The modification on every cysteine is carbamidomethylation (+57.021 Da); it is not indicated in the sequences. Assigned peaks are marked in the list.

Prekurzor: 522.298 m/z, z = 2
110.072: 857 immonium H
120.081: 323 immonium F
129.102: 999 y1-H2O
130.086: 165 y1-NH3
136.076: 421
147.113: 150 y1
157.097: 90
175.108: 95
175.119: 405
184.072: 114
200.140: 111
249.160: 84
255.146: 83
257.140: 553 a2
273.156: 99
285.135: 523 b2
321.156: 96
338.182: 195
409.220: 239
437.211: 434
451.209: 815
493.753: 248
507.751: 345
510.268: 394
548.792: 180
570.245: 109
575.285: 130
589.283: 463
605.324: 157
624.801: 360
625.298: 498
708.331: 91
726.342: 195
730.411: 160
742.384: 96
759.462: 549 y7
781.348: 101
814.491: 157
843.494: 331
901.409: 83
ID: HFPLTSTLK
Est. probability: 0.90
PTMs: none
Theoretical neutral mass: 1042.5811 Da
Backbone bonds with an ion: 2 of 8
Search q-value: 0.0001
Taxon: Mus musculus
Precursor neutral mass: 1042.581 Da
Residues whose order the peaks leave open: H1-F2, P3-L8
Further peaks fit a co-eluting peptide: RHEM[+15.9949]PPHIYAITDTAYR/4 at m/z 522.51, with y1 175.119, y2 338.182, y3 409.220, y4 510.268, b4 570.245, y5 625.298, y6 726.342, b7 901.409

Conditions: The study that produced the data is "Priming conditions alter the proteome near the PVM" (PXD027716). Material from Mus musculus was analysed. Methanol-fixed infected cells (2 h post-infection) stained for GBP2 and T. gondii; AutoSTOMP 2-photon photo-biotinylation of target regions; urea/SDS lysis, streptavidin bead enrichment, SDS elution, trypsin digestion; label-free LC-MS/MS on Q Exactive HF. Sample conditions: strain: T. gondii ME49 expressing GFP and luciferase; material: bone marrow-derived dendritic cells; treatment: Toxoplasma gondii infection; time: 2 h post-infection. The proteins had been digested by trypsin. Setup: Q Exactive HF, HCD.